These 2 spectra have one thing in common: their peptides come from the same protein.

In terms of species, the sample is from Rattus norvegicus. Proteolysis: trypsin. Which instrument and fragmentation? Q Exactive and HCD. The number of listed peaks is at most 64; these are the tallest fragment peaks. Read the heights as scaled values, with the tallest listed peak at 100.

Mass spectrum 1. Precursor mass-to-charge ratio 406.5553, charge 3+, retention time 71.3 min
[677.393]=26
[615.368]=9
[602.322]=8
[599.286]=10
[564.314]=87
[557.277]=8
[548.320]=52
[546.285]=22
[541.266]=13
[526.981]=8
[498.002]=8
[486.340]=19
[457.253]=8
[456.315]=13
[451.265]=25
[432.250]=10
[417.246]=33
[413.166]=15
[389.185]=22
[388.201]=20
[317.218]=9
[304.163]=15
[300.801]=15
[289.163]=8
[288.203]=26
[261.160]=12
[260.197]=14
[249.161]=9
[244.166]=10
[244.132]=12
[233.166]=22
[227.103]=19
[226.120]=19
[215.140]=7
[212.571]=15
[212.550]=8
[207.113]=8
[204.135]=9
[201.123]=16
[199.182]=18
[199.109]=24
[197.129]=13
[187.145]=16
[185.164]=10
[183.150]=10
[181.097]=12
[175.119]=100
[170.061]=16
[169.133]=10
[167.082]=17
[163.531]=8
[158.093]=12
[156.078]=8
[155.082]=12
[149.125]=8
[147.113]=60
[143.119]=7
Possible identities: {"PEADKIFLER": 0.99}
Peaks accounted for: 158.093 y(1)-NH3, 175.119 y(1), 199.109 a(2), 227.103 b(2), 304.163 y(2), 413.166 b(4), 417.246 y(3), 541.266 b(5), 564.314 y(4), 677.393 y(5)

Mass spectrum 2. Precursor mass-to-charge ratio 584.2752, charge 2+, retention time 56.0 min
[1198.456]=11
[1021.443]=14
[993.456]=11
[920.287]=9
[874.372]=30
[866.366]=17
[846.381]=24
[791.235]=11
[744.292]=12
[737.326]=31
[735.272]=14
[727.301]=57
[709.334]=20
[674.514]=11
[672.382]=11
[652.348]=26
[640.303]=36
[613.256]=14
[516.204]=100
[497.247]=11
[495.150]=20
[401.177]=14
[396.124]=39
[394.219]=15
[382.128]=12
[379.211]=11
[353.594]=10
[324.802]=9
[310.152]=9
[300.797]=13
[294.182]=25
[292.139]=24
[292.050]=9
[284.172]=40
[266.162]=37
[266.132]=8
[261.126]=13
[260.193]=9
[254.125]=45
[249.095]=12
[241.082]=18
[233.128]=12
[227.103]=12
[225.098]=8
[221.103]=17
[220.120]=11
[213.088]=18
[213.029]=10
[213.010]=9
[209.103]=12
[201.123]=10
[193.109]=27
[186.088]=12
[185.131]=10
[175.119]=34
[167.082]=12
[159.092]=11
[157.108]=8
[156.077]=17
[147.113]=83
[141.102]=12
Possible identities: {"REDDPNFFK": 0.99}
Peaks accounted for: 147.113 y(1), 294.182 y(2), 401.177 b(3), 516.204 b(4), 613.256 b(5), 652.348 y(5), 727.301 b(6), 846.381 a(7), 874.372 b(7), 1021.443 b(8)

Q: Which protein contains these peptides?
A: Glutamate dehydrogenase 1, mitochondrial (Glud1, P10860).

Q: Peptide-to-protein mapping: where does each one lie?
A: REDDPNFFK (60-68), PEADKIFLER (411-420).

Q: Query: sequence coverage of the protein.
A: Residue count: 19 covered of 558 total (3%).